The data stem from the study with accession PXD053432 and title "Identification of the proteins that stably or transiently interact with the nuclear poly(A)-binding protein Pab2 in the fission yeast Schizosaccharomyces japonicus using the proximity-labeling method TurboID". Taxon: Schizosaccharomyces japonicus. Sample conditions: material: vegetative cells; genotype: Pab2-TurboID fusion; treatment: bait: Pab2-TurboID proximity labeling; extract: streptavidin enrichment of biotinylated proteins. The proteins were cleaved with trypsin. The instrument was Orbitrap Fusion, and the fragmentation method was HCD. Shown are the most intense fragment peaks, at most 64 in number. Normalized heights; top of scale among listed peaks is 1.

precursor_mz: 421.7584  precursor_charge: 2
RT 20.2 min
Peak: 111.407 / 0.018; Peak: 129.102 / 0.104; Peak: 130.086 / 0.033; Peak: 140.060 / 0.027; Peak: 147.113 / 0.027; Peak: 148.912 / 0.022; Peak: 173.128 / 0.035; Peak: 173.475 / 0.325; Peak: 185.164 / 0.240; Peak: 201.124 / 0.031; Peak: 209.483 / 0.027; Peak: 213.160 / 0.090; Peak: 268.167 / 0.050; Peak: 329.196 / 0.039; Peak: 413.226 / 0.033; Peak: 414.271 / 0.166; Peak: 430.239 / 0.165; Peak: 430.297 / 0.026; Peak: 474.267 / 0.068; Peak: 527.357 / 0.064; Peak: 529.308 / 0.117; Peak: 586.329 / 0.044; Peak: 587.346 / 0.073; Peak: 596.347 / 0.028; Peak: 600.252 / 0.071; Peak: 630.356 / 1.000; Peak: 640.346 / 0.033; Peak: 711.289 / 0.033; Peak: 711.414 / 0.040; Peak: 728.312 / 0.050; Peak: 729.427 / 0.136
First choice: IVTVTGPR 99%
Monoisotopic mass: 841.5022 Da
Mass error: +0.1 ppm
Matched intensity: 59%
Protein: 60S ribosomal protein L9 (rpl9a, B6JW59)
Species: Schizosaccharomyces japonicus
Precursor neutral mass: 841.502 Da
Residues the ladder does not order: G6-R8
Peak assignments: 630.356 y6, 185.164 a2, 430.239 y4, 729.427 y7, 529.308 y5, 213.160 b2, 711.414 y7-H2O, 329.196 y3, 173.128 int VT-CO, 201.124 int VT